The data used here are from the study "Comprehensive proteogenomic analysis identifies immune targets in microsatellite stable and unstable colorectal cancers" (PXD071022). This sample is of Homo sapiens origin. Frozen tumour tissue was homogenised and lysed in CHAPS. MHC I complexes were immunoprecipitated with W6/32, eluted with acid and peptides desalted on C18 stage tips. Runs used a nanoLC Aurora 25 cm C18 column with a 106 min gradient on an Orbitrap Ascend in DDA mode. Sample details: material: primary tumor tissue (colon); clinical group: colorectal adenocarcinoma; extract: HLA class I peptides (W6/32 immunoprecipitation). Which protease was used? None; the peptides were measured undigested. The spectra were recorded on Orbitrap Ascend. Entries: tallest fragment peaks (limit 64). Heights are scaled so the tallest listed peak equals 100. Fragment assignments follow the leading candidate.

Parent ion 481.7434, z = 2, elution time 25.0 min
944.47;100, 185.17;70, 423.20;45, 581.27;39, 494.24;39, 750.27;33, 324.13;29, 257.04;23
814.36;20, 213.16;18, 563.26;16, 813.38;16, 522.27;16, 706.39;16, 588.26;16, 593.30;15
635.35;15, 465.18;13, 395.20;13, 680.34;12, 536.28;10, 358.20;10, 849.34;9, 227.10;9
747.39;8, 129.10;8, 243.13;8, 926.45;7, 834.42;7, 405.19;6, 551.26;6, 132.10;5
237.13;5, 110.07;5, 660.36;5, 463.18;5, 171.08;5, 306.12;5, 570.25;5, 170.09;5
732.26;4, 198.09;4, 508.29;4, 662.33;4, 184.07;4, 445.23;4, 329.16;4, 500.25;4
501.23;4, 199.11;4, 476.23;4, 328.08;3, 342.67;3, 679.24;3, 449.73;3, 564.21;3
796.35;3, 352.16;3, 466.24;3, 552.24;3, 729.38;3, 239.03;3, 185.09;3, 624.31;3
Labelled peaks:
mz,ion
132.10,y(1)
198.09,b(2)-H2O
243.13,y(2)-H2O
342.67,b(7)-H2O²⁺
358.20,y(3)
445.23,y(4)
500.25,b(5)-H2O
501.23,b(5)-NH3
588.26,b(6)-NH3
660.36,y(6)
729.38,y(7)-H2O
747.39,y(7)
813.38,b(8)-H2O
814.36,b(8)-NH3
834.42,y(8)
Interpretation: QSSSKSPEL, 90%
Modified residues: none | Molecular formula: C39H67N11O17 | Monoisotopic mass: 961.4716 Da | Matched intensity: 15% | Bond coverage: 6 of 8 | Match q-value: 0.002 | Organism: Homo sapiens | Neutral mass: 961.472 Da | Order not shown by the fragments: S4-K5, P7-E8